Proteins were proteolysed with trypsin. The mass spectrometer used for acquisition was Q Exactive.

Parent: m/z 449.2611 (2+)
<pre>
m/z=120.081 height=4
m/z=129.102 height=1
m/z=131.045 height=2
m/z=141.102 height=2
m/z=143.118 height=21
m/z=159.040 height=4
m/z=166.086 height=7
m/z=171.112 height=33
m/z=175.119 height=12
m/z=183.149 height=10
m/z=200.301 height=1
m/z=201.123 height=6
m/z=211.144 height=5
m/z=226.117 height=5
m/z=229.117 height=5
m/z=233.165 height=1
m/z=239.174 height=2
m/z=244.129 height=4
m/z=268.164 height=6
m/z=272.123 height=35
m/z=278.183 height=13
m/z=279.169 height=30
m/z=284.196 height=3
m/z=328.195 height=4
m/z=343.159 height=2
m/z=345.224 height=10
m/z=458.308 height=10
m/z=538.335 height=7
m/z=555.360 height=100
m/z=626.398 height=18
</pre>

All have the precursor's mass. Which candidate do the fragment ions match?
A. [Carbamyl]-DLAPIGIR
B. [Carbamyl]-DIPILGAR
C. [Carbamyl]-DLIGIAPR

A, peptide [Carbamyl]-DLAPIGIR. Tally of matched b and y ions: 9 for A, 4 for B and 4 for C.

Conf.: fairly confident, 90%
Identified fragments:
y5 555.360
b2 272.123
int IG 171.112
int IG-CO 143.118
y6 626.398
y5(2+) 278.183
y1 175.119
y4 458.308
y3 345.224
int PI-CO 183.149
y5-NH3 538.335
int PIG 268.164
int PI 211.144
a2 244.129
y3-NH3 328.195
b1 159.040
int IGI 284.196
b3 343.159
a1 131.045